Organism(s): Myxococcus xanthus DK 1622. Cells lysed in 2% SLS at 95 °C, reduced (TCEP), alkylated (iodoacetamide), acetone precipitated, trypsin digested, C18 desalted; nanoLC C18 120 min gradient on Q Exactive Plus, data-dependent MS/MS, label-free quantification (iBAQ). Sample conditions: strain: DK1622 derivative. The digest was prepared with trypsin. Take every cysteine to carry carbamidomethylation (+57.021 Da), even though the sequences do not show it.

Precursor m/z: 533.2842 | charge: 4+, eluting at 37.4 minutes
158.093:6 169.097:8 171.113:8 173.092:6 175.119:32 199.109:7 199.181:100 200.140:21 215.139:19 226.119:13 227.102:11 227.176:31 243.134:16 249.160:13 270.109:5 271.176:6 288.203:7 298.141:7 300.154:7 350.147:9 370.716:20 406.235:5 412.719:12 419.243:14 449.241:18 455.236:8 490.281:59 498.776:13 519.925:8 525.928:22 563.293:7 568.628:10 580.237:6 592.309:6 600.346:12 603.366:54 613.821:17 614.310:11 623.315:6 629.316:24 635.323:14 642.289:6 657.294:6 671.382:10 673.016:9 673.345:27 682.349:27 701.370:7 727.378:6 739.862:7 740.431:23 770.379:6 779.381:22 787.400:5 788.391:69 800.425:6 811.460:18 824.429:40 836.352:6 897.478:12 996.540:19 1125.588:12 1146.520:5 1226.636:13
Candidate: LLEAKPDHTEGQAHLAMLR, probability 99%
Modified residues: none
Matched intensity: 72%
Cleavages seen: 17 of 18
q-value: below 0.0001
Protein match: Tetratricopeptide repeat protein (MXAN_6747, Q1CXK9)
Location: 62-80
Precursor neutral mass: 2129.108 Da
Order not fixed by the main ion series: G11-Q12
Fragment assignments: 158.093 -> y1-NH3, 175.119 -> y1, 199.181 -> a2, 200.140 -> internal-AK, 215.139 -> internal-LE-CO, 227.176 -> b2, 243.134 -> internal-LE, 271.176 -> y2-NH3, 288.203 -> y2, 350.147 -> internal-PDH, 370.716 -> y6 2+, 406.235 -> y7 2+, 419.243 -> y3, 455.236 -> y12 3+, 490.281 -> y4, 498.776 -> y9 2+, 525.928 -> y14 3+, 563.293 -> y10 2+, 568.628 -> y15 3+, 580.237 -> internal-PDHTE, 592.309 -> y16 3+, 603.366 -> y5, 613.821 -> y11 2+, 635.323 -> y17 3+, 673.016 -> y18 3+, 673.345 -> y12-H2O 2+, 682.349 -> y12 2+, 739.862 -> y13 2+, 740.431 -> y6, 779.381 -> y14-H2O 2+, 788.391 -> y14 2+, 811.460 -> y7, 996.540 -> y9, 1125.588 -> y10, 1226.636 -> y11